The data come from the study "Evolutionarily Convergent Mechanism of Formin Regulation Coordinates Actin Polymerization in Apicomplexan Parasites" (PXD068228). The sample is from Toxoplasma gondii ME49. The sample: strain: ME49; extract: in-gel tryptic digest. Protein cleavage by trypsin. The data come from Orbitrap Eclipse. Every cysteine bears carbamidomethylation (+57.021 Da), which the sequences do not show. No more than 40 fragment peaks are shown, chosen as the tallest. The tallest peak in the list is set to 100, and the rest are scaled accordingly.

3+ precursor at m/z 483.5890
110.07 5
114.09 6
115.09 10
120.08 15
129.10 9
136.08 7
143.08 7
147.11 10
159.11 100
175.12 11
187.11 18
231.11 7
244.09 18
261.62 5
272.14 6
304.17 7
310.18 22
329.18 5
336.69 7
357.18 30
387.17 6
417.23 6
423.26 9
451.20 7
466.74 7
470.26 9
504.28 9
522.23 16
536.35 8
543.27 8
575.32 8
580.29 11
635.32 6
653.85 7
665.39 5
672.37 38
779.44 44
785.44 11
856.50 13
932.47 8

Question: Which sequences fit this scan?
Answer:
1. AAPDTHALPASLER: near certain

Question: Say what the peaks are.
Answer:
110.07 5 H immonium
114.09 6 ?
115.09 10 a2
120.08 15 ?
129.10 9 ?
136.08 7 ?
143.08 7 b2
147.11 10 ?
159.11 100 ?
175.12 11 y1
187.11 18 ?
231.11 7 ?
244.09 18 ?
261.62 5 ?
272.14 6 ?
304.17 7 y2
310.18 22 ?
329.18 5 ?
336.69 7 y6++
357.18 30 ?
387.17 6 ?
417.23 6 ?
423.26 9 ?
451.20 7 internal-PDTH
466.74 7 ?
470.26 9 ?
504.28 9 y4
522.23 16 internal-PDTHA
536.35 8 ?
543.27 8 ?
575.32 8 y5
580.29 11 ?
635.32 6 internal-PDTHAL
653.85 7 y12++
665.39 5 ?
672.37 38 y6
779.44 44 ?
785.44 11 ?
856.50 13 y8
932.47 8 ?

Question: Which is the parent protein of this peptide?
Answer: Uncharacterized protein (TGME49_269290, S8GIN8), residues 3260 to 3273.